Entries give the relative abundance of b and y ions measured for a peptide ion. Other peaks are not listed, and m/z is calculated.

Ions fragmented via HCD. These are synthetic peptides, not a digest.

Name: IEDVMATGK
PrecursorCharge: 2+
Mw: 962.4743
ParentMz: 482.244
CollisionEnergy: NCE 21
x: [147.113, 204.134, 243.134, 305.182, 358.161, 376.219, 425.702, 457.229, 507.260, 588.270, 606.328, 659.307, 721.355, 760.355, 850.398]
ab: [1, 2, 50, 3, 10, 5, 1, 3, 14, 1, 10, 1, 100, 1, 40]
assignment: ["y1+", "y2+", "b2+", "y3+", "b3+", "y4+", "y8++", "b4+", "y5+", "b5+", "y6+", "b6+", "y7+", "b7+", "y8+"]

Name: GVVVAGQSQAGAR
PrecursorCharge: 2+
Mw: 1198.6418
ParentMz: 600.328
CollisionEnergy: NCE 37
x: [157.097, 175.119, 246.156, 256.166, 295.156, 303.178, 355.234, 359.186, 374.215, 387.696, 423.215, 426.271, 472.749, 483.293, 502.273, 589.305, 717.364, 774.385, 845.422, 944.491, 1025.537, 1043.559]
ab: [36, 12, 2, 81, 1, 8, 9, 1, 11, 1, 1, 2, 1, 1, 8, 26, 11, 85, 100, 38, 1, 6]
assignment: ["b2+", "y1+", "y2+", "b3+", "y6++", "y3+", "b4+", "y7++", "y4+", "y8++", "y9++", "b5+", "y10++", "b6+", "y5+", "y6+", "y7+", "y8+", "y9+", "y10+", "b12+", "y11+"]

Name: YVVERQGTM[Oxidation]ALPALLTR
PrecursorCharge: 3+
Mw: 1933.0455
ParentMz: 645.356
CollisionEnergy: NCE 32
x: [175.119, 263.139, 276.167, 335.716, 362.207, 389.251, 392.258, 467.243, 502.335, 540.761, 573.372, 576.279, 647.351, 670.425, 722.409, 775.410, 783.509, 786.930, 832.431, 836.464, 854.546, 885.998, 933.479, 1001.581, 1080.514, 1151.551, 1264.635]
ab: [4, 21, 1, 15, 2, 2, 1, 1, 5, 6, 6, 5, 1, 100, 4, 2, 4, 11, 2, 58, 7, 5, 4, 1, 1, 9, 3]
assignment: ["y1+", "b2+", "y2+", "y6++", "b3+", "y3+", "y7++", "b8++", "y4+", "b9++", "y5+", "b10++", "b5+", "y6+", "y13++", "b6+", "y7+", "y14++", "b7+", "y15++", "y8+", "y16++", "b8+", "y9+", "b9+", "b10+", "b11+"]

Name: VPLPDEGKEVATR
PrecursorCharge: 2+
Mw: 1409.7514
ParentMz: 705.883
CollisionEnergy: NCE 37
x: [175.119, 197.128, 276.167, 310.213, 347.204, 380.719, 445.241, 446.272, 502.754, 551.280, 575.315, 607.822, 656.349, 703.410, 760.431, 889.474, 965.494, 1004.501, 1101.553, 1214.638, 1311.690]
ab: [70, 56, 4, 6, 8, 4, 7, 15, 11, 74, 14, 8, 3, 5, 25, 34, 2, 20, 100, 16, 5]
assignment: ["y1+", "b2+", "y2+", "b3+", "y3+", "y7++", "y8++", "y4+", "y9++", "y10++", "y5+", "y11++", "y12++", "y6+", "y7+", "y8+", "b9+", "y9+", "y10+", "y11+", "y12+"]

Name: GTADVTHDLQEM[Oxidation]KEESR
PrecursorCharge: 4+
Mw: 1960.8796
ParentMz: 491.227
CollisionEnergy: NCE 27
x: [159.076, 175.119, 262.151, 324.669, 391.194, 398.187, 462.708, 473.217, 506.900, 520.236, 526.737, 539.923, 578.265, 583.280, 584.267, 596.597, 601.944, 635.627, 640.793, 648.331, 709.322, 759.846, 795.367, 809.380, 866.894, 924.409]
ab: [15, 1, 7, 1, 2, 6, 2, 7, 15, 8, 2, 13, 36, 5, 1, 3, 100, 2, 9, 4, 12, 12, 1, 4, 1, 1]
assignment: ["b2+", "y1+", "y2+", "y5++", "y3+", "y6++", "y7++", "y11+++", "y12+++", "y4+", "y8++", "y13+++", "y14+++", "y9++", "b11++", "b16+++", "y15+++", "y16+++", "y10++", "y5+", "y11++", "y12++", "y6+", "y13++", "y14++", "y7+"]

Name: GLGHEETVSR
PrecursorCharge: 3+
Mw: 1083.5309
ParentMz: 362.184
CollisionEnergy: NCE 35
x: [171.113, 175.119, 262.151, 361.219, 365.193, 429.209, 457.720, 462.267, 591.310, 623.278, 720.352]
ab: [10, 46, 53, 34, 4, 31, 27, 34, 40, 4, 100]
assignment: ["b2+", "y1+", "y2+", "y3+", "b4+", "y7++", "y8++", "y4+", "y5+", "b6+", "y6+"]

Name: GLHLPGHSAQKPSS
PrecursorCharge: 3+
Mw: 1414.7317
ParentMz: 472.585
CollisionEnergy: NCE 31
x: [106.050, 171.113, 193.082, 290.135, 308.172, 352.682, 356.698, 400.214, 418.230, 421.212, 421.256, 435.733, 449.723, 498.249, 499.762, 518.309, 546.288, 554.791, 563.809, 575.330, 617.325, 623.320, 704.357, 712.389, 841.416, 870.458, 898.438, 995.490, 998.517]
ab: [4, 11, 5, 56, 100, 1, 27, 26, 24, 20, 22, 5, 11, 77, 8, 2, 24, 41, 3, 15, 21, 9, 42, 3, 2, 1, 5, 21, 3]
assignment: ["y1+", "b2+", "y2+", "y3+", "b3+", "y7++", "b7++", "b8++", "y4+", "y8++", "b4+", "b9++", "y9++", "y10++", "b10++", "b5+", "y5+", "y11++", "b11++", "b6+", "y6+", "y12++", "y7+", "b7+", "y8+", "b9+", "y9+", "y10+", "b10+"]

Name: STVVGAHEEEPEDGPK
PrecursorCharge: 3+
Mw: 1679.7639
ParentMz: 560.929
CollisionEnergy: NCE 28
x: [147.113, 189.087, 288.155, 301.187, 416.214, 583.752, 619.270, 642.309, 647.781, 697.315, 746.849, 781.384, 797.373, 900.395, 1029.437]
ab: [6, 32, 7, 12, 3, 12, 7, 10, 64, 94, 100, 5, 7, 5, 7]
assignment: ["y1+", "b2+", "b3+", "y3+", "y4+", "y10++", "y11++", "y6+", "y12++", "y13++", "y14++", "b8+", "y15++", "y8+", "y9+"]

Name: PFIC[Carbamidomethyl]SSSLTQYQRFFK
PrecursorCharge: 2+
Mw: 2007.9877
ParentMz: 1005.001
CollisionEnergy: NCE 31
x: [147.113, 245.128, 294.181, 358.213, 518.243, 597.351, 725.409, 746.383, 779.339, 784.880, 826.398, 882.941, 888.473, 931.948, 956.475, 1016.531, 1117.579, 1121.530, 1230.663, 1317.695, 1404.727, 1491.759, 1651.790, 1764.874]
ab: [18, 100, 6, 22, 11, 10, 6, 5, 8, 4, 16, 27, 19, 6, 8, 15, 34, 6, 16, 22, 16, 31, 36, 13]
assignment: ["y1+", "b2+", "y2+", "b3+", "b4+", "y4+", "y5+", "y12++", "b7+", "b13++", "y13++", "y14++", "y6+", "b15++", "y15++", "y7+", "y8+", "b10+", "y9+", "y10+", "y11+", "y12+", "y13+", "y14+"]

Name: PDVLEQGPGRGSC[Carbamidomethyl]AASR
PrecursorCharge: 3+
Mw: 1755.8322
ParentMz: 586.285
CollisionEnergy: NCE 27
x: [175.119, 213.087, 312.155, 404.225, 425.239, 509.746, 538.257, 554.282, 602.286, 666.807, 723.349, 772.884, 830.397]
ab: [6, 71, 53, 5, 16, 15, 47, 12, 54, 72, 100, 63, 61]
assignment: ["y1+", "b2+", "b3+", "y4+", "b4+", "y10++", "y11++", "b5+", "y12++", "y13++", "y14++", "y15++", "y16++"]

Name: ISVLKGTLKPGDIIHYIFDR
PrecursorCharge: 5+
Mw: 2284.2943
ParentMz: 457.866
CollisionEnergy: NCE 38
x: [175.119, 201.123, 290.146, 300.192, 425.714, 437.214, 449.235, 482.256, 538.798, 550.298, 582.318, 596.311, 624.822, 625.016, 673.349, 699.440, 713.362, 737.396, 850.421, 963.505, 1076.589, 1191.616, 1248.637, 1345.690]
ab: [69, 13, 6, 9, 44, 52, 9, 5, 5, 68, 3, 4, 18, 5, 45, 4, 100, 5, 91, 23, 8, 3, 7, 18]
assignment: ["y1+", "b2+", "y2+", "b3+", "y6++", "y3+", "y11+++", "y7++", "y8++", "y4+", "y15+++", "y9++", "y10++", "y16+++", "y11++", "b7+", "y5+", "y12++", "y6+", "y7+", "y8+", "y9+", "y10+", "y11+"]